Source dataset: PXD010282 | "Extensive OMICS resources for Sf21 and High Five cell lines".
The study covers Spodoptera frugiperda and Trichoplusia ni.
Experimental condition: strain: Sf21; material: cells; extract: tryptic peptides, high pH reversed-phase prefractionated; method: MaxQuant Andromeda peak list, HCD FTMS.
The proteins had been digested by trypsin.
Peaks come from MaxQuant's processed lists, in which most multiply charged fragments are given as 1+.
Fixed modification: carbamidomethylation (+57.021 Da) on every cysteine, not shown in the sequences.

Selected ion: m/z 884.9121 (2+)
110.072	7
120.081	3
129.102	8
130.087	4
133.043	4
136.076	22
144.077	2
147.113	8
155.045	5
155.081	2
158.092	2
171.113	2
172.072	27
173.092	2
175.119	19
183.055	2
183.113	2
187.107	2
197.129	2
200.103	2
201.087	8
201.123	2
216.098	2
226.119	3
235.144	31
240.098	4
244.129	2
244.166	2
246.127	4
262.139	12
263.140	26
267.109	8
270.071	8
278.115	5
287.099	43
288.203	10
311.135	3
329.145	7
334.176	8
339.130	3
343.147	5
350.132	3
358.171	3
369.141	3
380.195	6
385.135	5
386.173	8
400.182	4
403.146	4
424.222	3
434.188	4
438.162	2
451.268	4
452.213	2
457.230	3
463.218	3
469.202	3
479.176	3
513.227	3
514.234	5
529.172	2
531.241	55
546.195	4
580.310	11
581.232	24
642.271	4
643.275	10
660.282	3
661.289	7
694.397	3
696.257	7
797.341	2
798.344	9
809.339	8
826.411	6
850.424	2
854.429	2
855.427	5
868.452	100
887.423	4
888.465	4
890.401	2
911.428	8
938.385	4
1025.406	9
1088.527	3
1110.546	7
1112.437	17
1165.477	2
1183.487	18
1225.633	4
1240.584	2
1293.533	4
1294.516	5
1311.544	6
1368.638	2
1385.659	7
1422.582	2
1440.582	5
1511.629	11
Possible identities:
1. NGDVCISILHEPGDDK [99%]
PTMs: only the fixed ones
Chemical formula: C73H117N21O28S
Monoisotopic mass: 1767.8098 Da
Precursor mass error: -0.1 ppm
Share of listed intensity explained: 30%
Bonds covered: 10 of 15
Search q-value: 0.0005
Identified fragments: y1 (147.113) | y2 (262.139) | y4 (434.188) | y5 (531.241) | y6 (660.282) | y7 (797.341) | y10 (1110.546) | b2 (172.072) | b3 (287.099) | b5 (546.195) | y1-H2O (129.102) | y1-NH3 (130.087) | y2-H2O (244.129) | y5-H2O (513.227) | y6-H2O (642.271) | b2-NH3 (155.045) | b3-NH3 (270.071) | b4-NH3 (369.141) | b5-NH3 (529.172) | a2 (144.077) | internal LHE (380.195) | internal PGDD (385.135) | internal SILH (451.268) | immonium H (110.072) | immonium C(cam) (133.043)